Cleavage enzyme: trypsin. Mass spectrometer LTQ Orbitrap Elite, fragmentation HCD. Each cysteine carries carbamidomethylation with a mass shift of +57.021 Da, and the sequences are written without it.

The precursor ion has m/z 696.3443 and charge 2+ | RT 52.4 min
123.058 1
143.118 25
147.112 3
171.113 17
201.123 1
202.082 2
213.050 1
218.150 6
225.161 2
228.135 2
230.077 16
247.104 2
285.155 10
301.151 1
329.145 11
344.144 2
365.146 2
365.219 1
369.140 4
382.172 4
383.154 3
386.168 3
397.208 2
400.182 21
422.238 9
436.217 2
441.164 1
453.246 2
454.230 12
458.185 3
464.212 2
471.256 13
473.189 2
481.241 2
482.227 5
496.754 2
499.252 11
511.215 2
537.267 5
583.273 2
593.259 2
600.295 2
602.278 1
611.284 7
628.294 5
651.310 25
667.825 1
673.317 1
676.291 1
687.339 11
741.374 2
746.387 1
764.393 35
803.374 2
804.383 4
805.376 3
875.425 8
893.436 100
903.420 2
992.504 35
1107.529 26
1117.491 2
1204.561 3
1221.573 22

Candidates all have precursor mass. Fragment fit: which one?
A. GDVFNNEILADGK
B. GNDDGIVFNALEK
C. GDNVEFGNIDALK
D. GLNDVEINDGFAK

Option D, GLNDVEINDGFAK. Tally of matched b and y ions: 2 for A, 2 for B, 3 for C and 20 for D.

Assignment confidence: firm, 99%
Marked peaks: a2 at 143.12, y1 at 147.11, b2 at 171.11, y2-NH3 at 201.12, ND-CO internal at 202.08, y2 at 218.15, LN internal at 228.14, ND internal at 230.08, b3 at 285.16, NDV internal at 329.15, DVE internal at 344.14, y3 at 365.22, b4-H2O at 382.17, b4-NH3 at 383.15, b4 at 400.18, y4 at 422.24, NDVE internal at 458.19, a5 at 471.26, b5-H2O at 481.24, b5-NH3 at 482.23, y9(2+) at 496.75, b5 at 499.25, y5 at 537.27, a6 at 600.30, y11-H2O(2+) at 602.28, y11(2+) at 611.28, b6 at 628.29, y6 at 651.31, y12(2+) at 667.83, precursor-H2O(2+) at 687.34, b7 at 741.37, y7-H2O at 746.39, y7 at 764.39, y8-H2O at 875.43, y8 at 893.44, y9 at 992.50, y10 at 1107.53, y11-NH3 at 1204.56, y11 at 1221.57